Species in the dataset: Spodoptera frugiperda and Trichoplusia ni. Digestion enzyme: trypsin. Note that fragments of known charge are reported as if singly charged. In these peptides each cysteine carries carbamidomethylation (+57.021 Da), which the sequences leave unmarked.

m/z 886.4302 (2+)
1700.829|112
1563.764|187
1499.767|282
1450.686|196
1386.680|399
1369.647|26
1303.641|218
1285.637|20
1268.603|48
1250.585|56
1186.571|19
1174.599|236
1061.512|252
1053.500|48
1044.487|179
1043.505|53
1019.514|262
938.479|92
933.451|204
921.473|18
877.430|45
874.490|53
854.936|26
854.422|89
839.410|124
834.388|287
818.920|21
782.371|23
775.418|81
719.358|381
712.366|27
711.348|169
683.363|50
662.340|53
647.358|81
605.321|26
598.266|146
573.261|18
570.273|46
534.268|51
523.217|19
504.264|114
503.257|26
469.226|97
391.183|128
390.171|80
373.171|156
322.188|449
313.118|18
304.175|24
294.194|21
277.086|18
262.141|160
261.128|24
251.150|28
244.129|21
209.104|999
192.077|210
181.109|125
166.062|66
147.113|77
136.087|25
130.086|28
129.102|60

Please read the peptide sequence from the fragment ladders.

Precursor m/z 886.4302, charge 2+, neutral mass 1770.846 Da.

We read the y series from the C-terminus, starting from water plus a proton (19.018):
y1 147.113: +128.095 = K
y2 262.141: +115.028 = D
y3 391.183: +129.042 = E
y4 504.264: +113.081 = L/I
y5 605.321: +101.057 = T
y6 662.340: +57.019 = G
y7 719.358: +57.018 = G
y8 834.388: +115.030 = tentatively D
y9 933.451: +99.063 = V
y10 1061.512: +128.061 = Q
y11 1174.599: +113.087 = L/I
y12 1303.641: +129.042 = E
y13 1450.686: +147.045 = M(+15.99)
y14 1563.764: +113.078 = L/I
y15 1700.829: +137.065 = H
The last y ion falls 71.02 short of MH+, which corresponds to A

b fragments, read from the N-terminus, starting with one proton (1.007):
b2 209.104: +208.097 = tentatively A + H, order unknown
b3 322.188: +113.084 = L/I
b4 469.226: +147.038 = M(+15.99)
b5 598.266: +129.040 = E
b6 711.348: +113.082 = L/I
b7 839.410: +128.062 = Q
b8 938.479: +99.069 = V
b9 1053.500: +115.021 = tentatively D
b ion 1268.603: +215.103 = tentatively N + T, or Q + S, order unknown

What the steps support is AHLM[Oxidation]ELQV<gap 115.021>GGTLEDK; they leave the rest open. Each L may be isoleucine.

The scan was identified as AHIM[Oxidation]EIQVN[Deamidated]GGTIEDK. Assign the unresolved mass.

N[Deamidated] accounts for the 115.021 gap (calc. 115.027).
The peptide's calculated mass is 1770.846 Da.

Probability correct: 99%
Matched peaks:
- 147.113: y1 +K
- 262.141: y2 +D
- 391.183: y3 +E
- 504.264: y4 +I
- 605.321: y5 +T
- 662.340: y6 +G
- 719.358: y7 +G
- 834.388: y8 +N[Deamidated]
- 933.451: y9 +V
- 1061.512: y10 +Q
- 1174.599: y11 +I
- 1303.641: y12 +E
- 1450.686: y13 +M[Oxidation]
- 1563.764: y14 +I
- 1700.829: y15 +H
- 209.104: b2 +AH
- 322.188: b3 +I
- 469.226: b4 +M[Oxidation]
- 598.266: b5 +E
- 711.348: b6 +I
- 839.410: b7 +Q
- 938.479: b8 +V
- 1053.500: b9 +N[Deamidated]
- 1268.603: b12 +GGT
- 129.102: y1-H2O
- 130.086: y1-NH3
- 244.129: y2-H2O
- 373.171: y3-H2O
- 1043.505: y10-H2O
- 1044.487: y10-NH3
- 1285.637: y12-H2O
- 1386.680: y13-CH4SO
- 1499.767: y14-CH4SO
- 304.175: b3-H2O
- 534.268: b5-CH4SO
- 1250.585: b12-H2O
- 181.109: a2
- 294.194: a3
- 570.273: a5
- 877.430: prec-H2O++
- 251.150: int HI
- 261.128: int IM[Oxidation]
- 277.086: int M[Oxidation]E
- 390.171: int IM[Oxidation]E
- 503.257: int IM[Oxidation]EI